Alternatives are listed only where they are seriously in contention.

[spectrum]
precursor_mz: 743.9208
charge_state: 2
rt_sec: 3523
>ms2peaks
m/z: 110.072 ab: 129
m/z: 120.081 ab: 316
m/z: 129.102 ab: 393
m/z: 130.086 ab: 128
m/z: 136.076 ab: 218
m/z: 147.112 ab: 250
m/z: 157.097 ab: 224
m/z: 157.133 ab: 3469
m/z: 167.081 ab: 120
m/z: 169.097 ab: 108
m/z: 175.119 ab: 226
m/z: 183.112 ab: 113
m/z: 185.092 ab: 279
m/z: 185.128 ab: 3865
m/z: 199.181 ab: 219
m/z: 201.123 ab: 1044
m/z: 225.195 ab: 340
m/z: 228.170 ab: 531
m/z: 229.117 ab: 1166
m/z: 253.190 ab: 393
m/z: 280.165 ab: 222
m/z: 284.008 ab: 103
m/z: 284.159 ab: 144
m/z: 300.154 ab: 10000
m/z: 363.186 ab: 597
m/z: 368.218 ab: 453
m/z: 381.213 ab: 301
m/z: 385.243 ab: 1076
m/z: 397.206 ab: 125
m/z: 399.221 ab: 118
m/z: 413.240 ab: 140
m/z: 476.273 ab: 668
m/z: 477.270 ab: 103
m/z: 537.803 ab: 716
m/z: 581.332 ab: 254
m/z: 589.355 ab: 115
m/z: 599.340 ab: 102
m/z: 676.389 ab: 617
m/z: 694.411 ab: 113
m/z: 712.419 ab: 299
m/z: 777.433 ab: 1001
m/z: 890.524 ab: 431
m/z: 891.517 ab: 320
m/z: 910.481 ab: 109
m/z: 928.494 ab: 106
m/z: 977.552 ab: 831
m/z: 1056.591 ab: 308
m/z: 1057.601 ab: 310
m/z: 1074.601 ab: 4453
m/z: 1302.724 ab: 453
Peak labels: y1 = 147.112 | y3 = 363.186 | y4 = 476.273 | y5 = 589.355 | y6 = 676.389 | y7 = 777.433 | y8 = 890.524 | y9 = 977.552 | y10 = 1074.601 | y10(2+) = 537.803 | y12 = 1302.724 | b2 = 185.128 | b3 = 300.154 | b4 = 413.240 | y1-18 = 129.102 | y1-17 = 130.086 | y10-18 = 1056.591 | a2 = 157.133 | a4 = 385.243 | internal PS-28 = 157.097 | internal PS-18 = 167.081 | internal SL-18 = 183.112 | internal PS = 185.092 | internal SL = 201.123 | internal LD = 229.117 | internal PSLT = 399.221 | internal PSLTSL = 599.340 | y10-18 13C = 1057.601
Proposed sequence: ALDLPSLTSLLSEK, probability 99%
Modifications: none | Theoretical neutral mass: 1485.8290 Da | Mass error: -1.3 ppm | Backbone bonds with an ion: 11 of 13 | Source protein: CST complex subunit STN1 (STN1, Q9H668) | Protein positions: 198-211 | Measured neutral mass: 1485.827 Da | Stretches of unproven order: A1-L2, S12-E13

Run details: The specimen is from Homo sapiens. Fragmentation was done with HCD.